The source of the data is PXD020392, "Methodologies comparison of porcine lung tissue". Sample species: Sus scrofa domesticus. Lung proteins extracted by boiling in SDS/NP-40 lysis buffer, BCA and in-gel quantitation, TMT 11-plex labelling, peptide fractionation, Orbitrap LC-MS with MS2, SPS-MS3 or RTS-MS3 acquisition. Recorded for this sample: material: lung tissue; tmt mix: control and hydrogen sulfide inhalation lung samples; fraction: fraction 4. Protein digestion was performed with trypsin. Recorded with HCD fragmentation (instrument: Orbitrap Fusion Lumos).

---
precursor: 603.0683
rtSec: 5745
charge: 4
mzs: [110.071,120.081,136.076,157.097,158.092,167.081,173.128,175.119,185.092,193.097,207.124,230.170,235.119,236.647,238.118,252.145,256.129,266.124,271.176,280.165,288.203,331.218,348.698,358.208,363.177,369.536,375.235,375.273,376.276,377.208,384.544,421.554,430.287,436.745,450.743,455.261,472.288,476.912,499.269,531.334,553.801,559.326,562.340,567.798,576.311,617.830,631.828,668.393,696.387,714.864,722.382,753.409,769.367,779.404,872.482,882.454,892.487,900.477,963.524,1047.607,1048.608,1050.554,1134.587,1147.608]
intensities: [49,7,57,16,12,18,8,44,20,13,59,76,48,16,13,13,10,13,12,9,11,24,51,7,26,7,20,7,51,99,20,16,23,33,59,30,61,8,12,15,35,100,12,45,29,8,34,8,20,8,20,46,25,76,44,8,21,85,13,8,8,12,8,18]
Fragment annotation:
| m/z | ion |
|---|---|
| 175.12 | y1 +R |
| 288.20 | y2 +L |
| 375.24 | y3 +S |
| 472.29 | y4 +P |
| 236.65 | y4(2+) |
| 280.17 | y5(2+) +S |
| 722.38 | y6 +Y |
| 779.40 | y7 +G |
| 892.49 | y8 +L |
| 963.52 | y9 +A |
| 1050.55 | y10 +S |
| 1147.61 | y11 +P |
| 331.22 | b1 +(+229.16)-T |
| 430.29 | b2 +V |
| 559.33 | b3 +E |
| 696.39 | b4 +H |
| 348.70 | b4(2+) |
| 753.41 | b5 +G |
| 377.21 | b5(2+) |
| 900.48 | b6 +F |
| 450.74 | b6(2+) |
| 499.27 | b7(2+) +P |
| 1134.59 | b8 +H |
| 567.80 | b8(2+) |
| 631.83 | b9(2+) +Q |
| 421.55 | b9(3+) |
| 158.09 | y1-17 |
| 271.18 | y2-17 |
| 358.21 | y3-17 |
| 455.26 | y4-17 |
| 714.86 | b11-18(2+) |
| 531.33 | a3 |
| 668.39 | a4 |
| 872.48 | a6 |
| 157.10 | internal PS-28 |
| 167.08 | internal PS-18 |
| 185.09 | internal PS |
| 207.12 | internal PH-28 |
| 235.12 | internal PH |
| 238.12 | internal PSA-18 |
| 256.13 | internal PSA |
| 266.12 | internal HQ |
| 363.18 | internal PHQ |
| 110.07 | imm(H) |
| 120.08 | imm(F) |
| 136.08 | imm(Y) |
| 230.17 | tag ion |
Candidate: (+229.16)-TVEHGFPHQPSALGYSPSLR [99%]
PTMs: a TMT 6/10/11-plex tag on the N-terminus
Molecular formula: C106[13C]4H166N29[15N]O31
Calculated mass: 2408.2440 Da
Matched intensity: 84%
Cleavages seen: 19 of 19
Neutral mass: 2408.244 Da
Order taken from the database: none